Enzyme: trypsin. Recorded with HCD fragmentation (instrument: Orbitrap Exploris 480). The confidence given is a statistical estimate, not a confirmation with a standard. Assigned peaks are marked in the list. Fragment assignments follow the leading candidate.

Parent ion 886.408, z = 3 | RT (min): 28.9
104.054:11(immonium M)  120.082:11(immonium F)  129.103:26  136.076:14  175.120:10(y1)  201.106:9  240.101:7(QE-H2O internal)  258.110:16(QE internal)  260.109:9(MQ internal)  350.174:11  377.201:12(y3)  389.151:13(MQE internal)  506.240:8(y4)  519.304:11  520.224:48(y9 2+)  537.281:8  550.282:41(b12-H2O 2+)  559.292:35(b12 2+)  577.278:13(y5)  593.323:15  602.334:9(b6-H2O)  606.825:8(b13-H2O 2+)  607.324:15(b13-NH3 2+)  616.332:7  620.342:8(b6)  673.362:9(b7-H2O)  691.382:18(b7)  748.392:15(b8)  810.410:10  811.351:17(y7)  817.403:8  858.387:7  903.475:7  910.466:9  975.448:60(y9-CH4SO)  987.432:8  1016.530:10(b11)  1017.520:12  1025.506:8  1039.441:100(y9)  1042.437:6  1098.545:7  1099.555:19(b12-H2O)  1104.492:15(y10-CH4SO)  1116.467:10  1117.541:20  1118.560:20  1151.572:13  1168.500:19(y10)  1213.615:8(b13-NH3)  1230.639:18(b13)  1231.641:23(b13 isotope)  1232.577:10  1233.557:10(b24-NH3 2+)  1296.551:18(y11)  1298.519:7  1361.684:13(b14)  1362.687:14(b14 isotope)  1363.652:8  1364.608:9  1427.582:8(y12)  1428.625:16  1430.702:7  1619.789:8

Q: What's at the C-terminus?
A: The residue is arginine (R).

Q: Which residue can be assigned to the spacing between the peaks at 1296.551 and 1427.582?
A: The match is methionine (M): gap 131.031, residue mass 131.040.

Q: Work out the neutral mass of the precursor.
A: It is 2656.202 Da, since (m/z − 1.00728) × 3 gives that value.

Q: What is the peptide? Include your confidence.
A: KAFTATAGPGNTLMQEPMSM(+15.99)AEAMR
Reliability: fairly confident, 85%
Next best: KAFTATAGPGNTLMQEPM(+15.99)SMAEAMR (doubtful, 5%)

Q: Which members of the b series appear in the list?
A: b6, b7, b8, b11, b12, b13 and b14.

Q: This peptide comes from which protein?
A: Ferredoxin oxidoreductase (GFC01_08280, A0A6N7IS17, Desulfofundulus thermobenzoicus), residues 80 to 104; the same sequence is also encoded elsewhere (other genes: 1).

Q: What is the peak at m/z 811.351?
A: m/z 811.351 is assigned as y7, that is, the last 7 residues (SMAEAMR), charge 1+.